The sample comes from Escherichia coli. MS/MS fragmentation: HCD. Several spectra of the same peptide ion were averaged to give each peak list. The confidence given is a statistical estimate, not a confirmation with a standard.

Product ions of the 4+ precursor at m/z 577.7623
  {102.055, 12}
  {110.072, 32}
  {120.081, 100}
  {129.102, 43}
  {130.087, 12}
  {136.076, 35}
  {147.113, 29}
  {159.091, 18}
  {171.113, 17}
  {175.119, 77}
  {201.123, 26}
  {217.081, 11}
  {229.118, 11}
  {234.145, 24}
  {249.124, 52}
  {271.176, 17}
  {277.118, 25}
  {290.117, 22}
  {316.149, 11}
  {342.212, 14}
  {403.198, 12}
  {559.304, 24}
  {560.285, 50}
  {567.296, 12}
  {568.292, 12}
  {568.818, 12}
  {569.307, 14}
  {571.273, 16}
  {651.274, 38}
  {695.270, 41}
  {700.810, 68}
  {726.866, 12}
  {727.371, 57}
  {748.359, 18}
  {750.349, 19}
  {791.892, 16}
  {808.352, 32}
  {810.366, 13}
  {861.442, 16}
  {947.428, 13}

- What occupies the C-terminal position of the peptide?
  K = lysine.

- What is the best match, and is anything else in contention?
  KYDM[+43.0058]DLVVC[+57.0215]GHHQDFWSK, 99%

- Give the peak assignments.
  110.072 immonium H; 120.081 immonium F; 129.102 y1-18; 130.087 y1-17; 136.076 immonium Y; 147.113 y1; 159.091 immonium W; 201.123 internal DL-28; 229.118 internal DL; 234.145 y2; 403.198 y3-17; 567.296 y4; 571.273 y9(2+); 651.274 y10(2+); 700.810 y11(2+); 750.349 y12(2+); 810.366 y6; 947.428 y7